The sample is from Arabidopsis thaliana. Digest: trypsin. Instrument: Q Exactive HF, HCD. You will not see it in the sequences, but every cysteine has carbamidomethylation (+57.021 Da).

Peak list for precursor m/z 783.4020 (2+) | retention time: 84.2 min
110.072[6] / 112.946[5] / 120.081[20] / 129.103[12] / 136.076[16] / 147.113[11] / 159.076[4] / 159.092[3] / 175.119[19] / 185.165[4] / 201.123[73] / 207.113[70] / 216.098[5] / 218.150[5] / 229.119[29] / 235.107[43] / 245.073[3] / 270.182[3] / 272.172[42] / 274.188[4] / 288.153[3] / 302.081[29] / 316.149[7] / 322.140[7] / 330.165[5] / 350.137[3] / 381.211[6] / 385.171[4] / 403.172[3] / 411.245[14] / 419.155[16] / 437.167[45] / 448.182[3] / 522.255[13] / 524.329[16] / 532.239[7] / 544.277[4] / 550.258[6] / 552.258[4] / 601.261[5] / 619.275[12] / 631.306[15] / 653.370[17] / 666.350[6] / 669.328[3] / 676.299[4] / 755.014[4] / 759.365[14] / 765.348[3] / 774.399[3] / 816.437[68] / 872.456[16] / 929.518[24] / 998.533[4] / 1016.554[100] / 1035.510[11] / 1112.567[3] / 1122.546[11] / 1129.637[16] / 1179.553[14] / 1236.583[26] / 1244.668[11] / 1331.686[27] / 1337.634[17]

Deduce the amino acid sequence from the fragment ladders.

The uncharged mass of the precursor at m/z 783.4020 (2+) is 1564.789 Da.

y fragments, read from the C-terminus, starting with one water and one proton (19.018):
y1 175.119: +156.101 = R
y2 274.188: +99.069 = V
y3 411.245: +137.057 = H
y4 524.329: +113.084 = L/I
y5 653.370: +129.041 = E
y6 816.437: +163.067 = Y
y7 929.518: +113.081 = L/I
y8 1016.554: +87.036 = S
y9 1129.637: +113.083 = L/I
y10 1244.668: +115.031 = D
y11 1331.686: +87.018 = S
MH+ - last y ion: 234.11 = tentatively A + Y, or F + S, or H + P, order unknown

b series (read from the N-terminus; start 1.007, a proton):
b2 235.107: +234.100 = tentatively A + Y, or F + S, or H + P, order unknown
b3 322.140: +87.033 = S
b4 437.167: +115.027 = D
b5 550.258: +113.091 = L/I

Putting the steps together: [234.100]SDLSLYELHVR. This is not a full sequence. L stands for leucine or isoleucine, which have the same mass.

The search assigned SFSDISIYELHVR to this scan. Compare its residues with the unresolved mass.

The gap of 234.100 is SF, calculated 234.100.
Peptide mass: 1564.789 Da (calculated).

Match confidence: 99%
What each peak is: 175.119 is y(1)+ +R; 274.188 is y(2)+ +V; 411.245 is y(3)+ +H; 524.329 is y(4)+ +L; 653.370 is y(5)+ +E; 816.437 is y(6)+ +Y; 929.518 is y(7)+ +I; 1016.554 is y(8)+ +S; 1129.637 is y(9)+ +I; 1244.668 is y(10)+ +D; 1331.686 is y(11)+ +S; 666.350 is y(11)++; 235.107 is b(2)+ +SF; 322.140 is b(3)+ +S; 437.167 is b(4)+ +D; 550.258 is b(5)+ +I; 998.533 is y(8)-H2O+; 419.155 is b(4)-H2O+; 532.239 is b(5)-H2O+; 619.275 is b(6)-H2O+; 207.113 is a(2)+; 522.255 is a(5)+; 774.399 is prec-H2O++; 201.123 is internal-IS; 316.149 is internal-SDI; 350.137 is internal-FSD; 110.072 is imm H; 120.081 is imm F; 136.076 is imm Y
Probable co-eluting peptide: DITGGSYIQSYYAK, 2+, precursor 783.38. Ions: 147.113 is y(1)+; 218.150 is y(2)+; 229.119 is b(2)+; 330.165 is b(3)+; 381.211 is y(3)+; 544.277 is y(4)+; 631.306 is y(5)+; 759.365 is y(6)+; 872.456 is y(7)+; 1035.510 is y(8)+; 1122.546 is y(9)+; 1236.583 is y(11)+; 1337.634 is y(12)+